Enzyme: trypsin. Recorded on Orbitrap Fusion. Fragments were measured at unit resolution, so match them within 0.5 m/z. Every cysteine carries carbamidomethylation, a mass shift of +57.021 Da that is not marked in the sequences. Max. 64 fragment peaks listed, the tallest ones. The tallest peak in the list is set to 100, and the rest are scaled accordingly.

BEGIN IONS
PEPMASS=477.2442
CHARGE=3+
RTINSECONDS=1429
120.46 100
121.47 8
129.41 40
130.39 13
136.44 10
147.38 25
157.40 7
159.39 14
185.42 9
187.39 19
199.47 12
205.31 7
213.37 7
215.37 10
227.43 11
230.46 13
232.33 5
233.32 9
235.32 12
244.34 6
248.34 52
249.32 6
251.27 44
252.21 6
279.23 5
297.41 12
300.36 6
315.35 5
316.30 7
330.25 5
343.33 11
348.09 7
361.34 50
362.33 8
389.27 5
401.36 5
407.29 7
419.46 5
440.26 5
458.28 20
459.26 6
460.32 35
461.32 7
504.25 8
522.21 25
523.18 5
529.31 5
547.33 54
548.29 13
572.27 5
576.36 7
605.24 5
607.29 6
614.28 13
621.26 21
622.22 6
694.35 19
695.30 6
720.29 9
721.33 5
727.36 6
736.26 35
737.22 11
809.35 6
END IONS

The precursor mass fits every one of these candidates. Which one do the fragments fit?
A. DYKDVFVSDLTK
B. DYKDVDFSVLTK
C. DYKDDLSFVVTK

Best fit: B

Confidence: firm
Marked peaks: y5 547.33, y2 248.34, y3 361.34, a2 251.27, b6 736.26, y4 460.32, b4 522.21, b5 621.26, y6 694.35, y5 isotope 548.29, b6 isotope 737.22, y3 isotope 362.33, b3 407.29, y10^2 576.36, y4 isotope 461.32, y6 isotope 695.30, y7 809.35, b5 isotope 622.22, b4 isotope 523.18, b3-18 389.27, b2 279.23, y5-18 529.31